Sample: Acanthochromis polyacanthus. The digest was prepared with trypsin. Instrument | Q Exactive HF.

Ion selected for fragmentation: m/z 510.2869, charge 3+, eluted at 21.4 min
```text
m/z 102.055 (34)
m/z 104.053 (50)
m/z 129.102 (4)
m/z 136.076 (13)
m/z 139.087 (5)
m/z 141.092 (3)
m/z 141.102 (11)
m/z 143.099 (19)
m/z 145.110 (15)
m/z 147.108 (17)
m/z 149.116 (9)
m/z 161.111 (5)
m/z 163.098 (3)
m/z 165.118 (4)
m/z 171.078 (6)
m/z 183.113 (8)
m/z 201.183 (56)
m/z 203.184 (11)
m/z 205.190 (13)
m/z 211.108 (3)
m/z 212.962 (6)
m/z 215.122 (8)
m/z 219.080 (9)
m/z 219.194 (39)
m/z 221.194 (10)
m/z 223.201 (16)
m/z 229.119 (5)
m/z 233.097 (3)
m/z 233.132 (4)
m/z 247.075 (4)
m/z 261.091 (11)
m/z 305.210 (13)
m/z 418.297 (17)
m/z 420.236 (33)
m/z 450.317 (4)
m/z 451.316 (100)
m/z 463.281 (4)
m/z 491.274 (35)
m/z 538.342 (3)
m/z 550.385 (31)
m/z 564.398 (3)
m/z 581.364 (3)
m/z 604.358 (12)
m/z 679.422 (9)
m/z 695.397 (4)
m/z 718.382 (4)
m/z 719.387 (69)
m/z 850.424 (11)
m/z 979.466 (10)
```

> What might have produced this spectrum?
[iTRAQ8plex]-DALDMEVK[iTRAQ8plex]
Match confidence: 0.99

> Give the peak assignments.
451.316 y1 +K[iTRAQ8plex], 550.385 y2 +V, 679.422 y3 +E, 420.236 b1 +[iTRAQ8plex]-D, 491.274 b2 +A, 604.358 b3 +L, 719.387 b4 +D, 850.424 b5 +M, 979.466 b6 +E, 463.281 a2, 219.080 int DM-CO, 229.119 int LD, 247.075 int DM, 261.091 int ME, 102.055 immonium E, 104.053 immonium M, 305.210 intact tag

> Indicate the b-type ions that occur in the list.
b1, b2, b3, b4, b5 and b6.

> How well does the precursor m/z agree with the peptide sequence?
That is an error of -2.6 ppm, since the calculated m/z is 510.2882.

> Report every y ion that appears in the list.
y1, y2 and y3.